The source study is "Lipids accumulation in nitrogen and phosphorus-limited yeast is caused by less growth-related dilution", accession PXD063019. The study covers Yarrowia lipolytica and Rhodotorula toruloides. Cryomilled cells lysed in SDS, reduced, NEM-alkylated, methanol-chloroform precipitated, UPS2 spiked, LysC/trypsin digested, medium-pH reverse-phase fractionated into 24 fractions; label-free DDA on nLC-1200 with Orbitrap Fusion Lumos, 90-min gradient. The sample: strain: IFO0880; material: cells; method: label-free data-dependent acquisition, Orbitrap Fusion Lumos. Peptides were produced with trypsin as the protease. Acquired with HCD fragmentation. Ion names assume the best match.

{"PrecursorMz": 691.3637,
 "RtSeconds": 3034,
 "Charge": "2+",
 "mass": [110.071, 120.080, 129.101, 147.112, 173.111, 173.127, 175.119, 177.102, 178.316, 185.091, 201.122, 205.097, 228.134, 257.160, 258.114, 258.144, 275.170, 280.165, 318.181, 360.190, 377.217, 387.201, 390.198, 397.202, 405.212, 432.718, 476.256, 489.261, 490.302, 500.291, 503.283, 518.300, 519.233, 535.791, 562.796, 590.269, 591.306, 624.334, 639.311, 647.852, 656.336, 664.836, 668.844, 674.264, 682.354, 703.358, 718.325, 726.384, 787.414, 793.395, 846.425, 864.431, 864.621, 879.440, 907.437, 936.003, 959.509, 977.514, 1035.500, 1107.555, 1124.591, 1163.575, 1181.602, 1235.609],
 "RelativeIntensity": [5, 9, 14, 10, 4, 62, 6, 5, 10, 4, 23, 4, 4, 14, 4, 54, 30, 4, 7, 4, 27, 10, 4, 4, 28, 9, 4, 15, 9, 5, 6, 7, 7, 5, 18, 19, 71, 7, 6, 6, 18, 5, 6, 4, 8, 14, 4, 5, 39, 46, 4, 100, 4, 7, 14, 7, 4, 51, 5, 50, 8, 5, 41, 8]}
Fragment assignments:
y1: 147.112
y2: 275.170
y3: 390.198
y4: 503.283
y5: 656.336
y6: 793.395
y6²⁺: 397.202
y7: 864.431
y7²⁺: 432.718
y8: 977.514
y8²⁺: 489.261
y9: 1124.591
y9²⁺: 562.796
y10: 1181.602
y10²⁺: 591.306
y11²⁺: 647.852
b2: 201.122
b3: 258.144
b4: 405.212
b5: 518.300
b7: 726.384
b8: 879.440
b10: 1107.555
b11: 1235.609
y1-H2O: 129.101
y2-H2O: 257.160
y5-NH3: 639.311
y7-H2O: 846.425
y8-H2O: 959.509
b4-H2O: 387.201
b5-H2O: 500.291
a2: 173.127
a4: 377.217
a5: 490.302
precursor-H2O²⁺: 682.354
internal GF-CO: 177.102
internal GF: 205.097
internal IGF: 318.181
internal HH[Oxidation]LD: 519.233
immonium H: 110.071
immonium F: 120.080
Proposed sequence: SIGFIAHH[Oxidation]LDQK
Est. probability: 0.90
Other contenders: none found
Share of listed intensity explained: 82% | Bonds covered: 11 of 11 | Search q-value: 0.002